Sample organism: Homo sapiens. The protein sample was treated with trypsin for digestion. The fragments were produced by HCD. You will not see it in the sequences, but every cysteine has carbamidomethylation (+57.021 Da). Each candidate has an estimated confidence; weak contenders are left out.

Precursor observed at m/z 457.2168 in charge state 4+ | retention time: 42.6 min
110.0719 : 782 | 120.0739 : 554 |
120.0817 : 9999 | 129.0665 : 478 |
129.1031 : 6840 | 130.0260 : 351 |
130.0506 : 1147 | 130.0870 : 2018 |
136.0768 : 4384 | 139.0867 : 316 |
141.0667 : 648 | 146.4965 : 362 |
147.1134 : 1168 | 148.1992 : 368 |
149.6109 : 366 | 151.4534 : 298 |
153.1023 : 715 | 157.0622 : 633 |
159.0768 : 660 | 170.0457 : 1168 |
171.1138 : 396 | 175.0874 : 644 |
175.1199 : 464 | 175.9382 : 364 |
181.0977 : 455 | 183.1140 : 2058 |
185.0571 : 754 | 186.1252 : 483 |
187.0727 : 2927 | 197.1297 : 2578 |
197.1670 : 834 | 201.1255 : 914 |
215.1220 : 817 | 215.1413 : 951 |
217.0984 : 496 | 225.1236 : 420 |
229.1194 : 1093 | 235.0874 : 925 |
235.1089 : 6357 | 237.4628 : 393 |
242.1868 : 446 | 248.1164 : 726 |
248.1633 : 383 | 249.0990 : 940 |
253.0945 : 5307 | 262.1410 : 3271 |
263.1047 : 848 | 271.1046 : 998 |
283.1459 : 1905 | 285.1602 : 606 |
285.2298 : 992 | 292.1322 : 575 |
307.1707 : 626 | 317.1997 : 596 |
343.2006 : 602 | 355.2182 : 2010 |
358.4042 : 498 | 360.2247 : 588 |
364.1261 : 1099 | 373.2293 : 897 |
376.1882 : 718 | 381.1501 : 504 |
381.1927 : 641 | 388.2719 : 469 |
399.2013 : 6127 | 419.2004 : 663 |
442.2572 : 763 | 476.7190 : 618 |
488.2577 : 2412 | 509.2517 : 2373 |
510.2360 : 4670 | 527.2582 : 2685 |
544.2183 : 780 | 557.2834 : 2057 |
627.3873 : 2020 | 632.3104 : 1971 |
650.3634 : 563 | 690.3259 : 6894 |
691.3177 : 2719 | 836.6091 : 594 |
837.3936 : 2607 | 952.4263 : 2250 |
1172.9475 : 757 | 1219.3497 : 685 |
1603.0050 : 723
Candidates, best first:
1. KIMDSGELDFYQHDK - 0.99
PTMs: none | Mass error: +1.6 ppm | Matched intensity: 68% | From protein: Glucocorticoid modulatory element-binding protein 2 (GMEB2, Q9UKD1) | Organism: Homo sapiens | Precursor neutral mass: 1824.838 Da | Order not fixed by the main ion series: K1-I2, S5-G6, E7-L8
Peak identities: immonium F (120.0817); y5 (690.3259); y1-H2O (129.1031); DF-CO internal (235.1089); y3 (399.2013); HD internal (253.0945); y4-NH3 (510.2360); immonium Y (136.0768); y2 (262.1410); GE internal (187.0727); y4 (527.2582); y6 (837.3936); b4 (488.2577); y4-H2O (509.2517); y7 (952.4263); b5-H2O (557.2834); y1-NH3 (130.0870); b3-H2O (355.2182); b6 (632.3104); y1 (147.1134); LD internal (229.1194); LD-CO internal (201.1255); b3 (373.2293); DF internal (263.1047); immonium H (110.0719); YQHD internal (544.2183); LDF internal (376.1882); y6++ (419.2004); GE-CO internal (159.0768); y3-H2O (381.1927); y7++ (476.7190); YQ internal (292.1322); b2 (242.1868)